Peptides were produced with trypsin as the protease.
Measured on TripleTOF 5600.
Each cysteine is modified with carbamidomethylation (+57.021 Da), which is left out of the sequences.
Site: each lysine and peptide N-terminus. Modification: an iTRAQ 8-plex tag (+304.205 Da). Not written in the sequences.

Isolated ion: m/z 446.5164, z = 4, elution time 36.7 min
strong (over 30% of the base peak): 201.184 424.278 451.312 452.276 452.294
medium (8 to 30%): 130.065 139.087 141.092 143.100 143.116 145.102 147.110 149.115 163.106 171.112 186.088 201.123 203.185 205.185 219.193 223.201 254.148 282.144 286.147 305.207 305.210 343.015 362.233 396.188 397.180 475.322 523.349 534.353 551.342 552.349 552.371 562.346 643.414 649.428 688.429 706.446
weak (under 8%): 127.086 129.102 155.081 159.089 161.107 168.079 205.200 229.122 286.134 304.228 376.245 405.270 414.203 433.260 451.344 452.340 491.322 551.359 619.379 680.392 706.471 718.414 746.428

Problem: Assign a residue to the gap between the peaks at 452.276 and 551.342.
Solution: That is a gap of 99.066, so it matches valine (V) (residue mass 99.068).

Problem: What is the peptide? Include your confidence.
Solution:
1) FVQGLDIGPTK (confidence 99%)

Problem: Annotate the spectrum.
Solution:
mz,ion
305.210,whole tag
424.278,a1
451.312,y1
452.276,b1
523.349,a2
534.353,y2-H2O
551.342,b2
552.371,y2
649.428,y3
688.429,y4-H2O
706.446,y4
718.414,b4-H2O

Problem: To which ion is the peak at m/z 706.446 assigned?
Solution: The ion y4 accounts for m/z 706.446: the last 4 residues (GPTK), charge 1+.

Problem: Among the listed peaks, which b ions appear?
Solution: b1 and b2.